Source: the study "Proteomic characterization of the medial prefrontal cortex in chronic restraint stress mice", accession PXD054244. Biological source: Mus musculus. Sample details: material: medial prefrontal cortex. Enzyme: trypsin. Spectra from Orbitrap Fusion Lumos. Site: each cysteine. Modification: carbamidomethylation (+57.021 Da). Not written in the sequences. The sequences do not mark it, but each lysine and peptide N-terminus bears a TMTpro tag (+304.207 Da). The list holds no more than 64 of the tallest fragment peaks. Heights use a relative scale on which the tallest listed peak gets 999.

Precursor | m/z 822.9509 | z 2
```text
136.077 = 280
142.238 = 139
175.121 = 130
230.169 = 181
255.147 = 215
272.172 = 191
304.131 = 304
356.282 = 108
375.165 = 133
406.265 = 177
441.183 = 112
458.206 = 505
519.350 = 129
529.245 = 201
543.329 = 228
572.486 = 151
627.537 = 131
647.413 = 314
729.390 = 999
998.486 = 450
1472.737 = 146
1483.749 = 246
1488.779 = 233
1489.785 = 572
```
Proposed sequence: TLQPGDGEASIPR - 99%
PTMs: only the fixed ones
Chemical formula: C64[13C]7H118N18[15N]2O24
Calculated mass: 1643.8803 Da
Mass error: +4.2 ppm
Explained intensity: 45%
Backbone bonds with an ion: 7 of 12
Observed mass: 1643.887 Da
Residues the ladder does not order: P4-D6, G7-E8, A9-I11
Fragment annotation: {"y1": 175.121, "y2": 272.172, "y5": 543.329, "y7": 729.390, "y10": 998.486, "b1": 406.265, "b2": 519.350, "b3": 647.413, "y2-NH3": 255.147}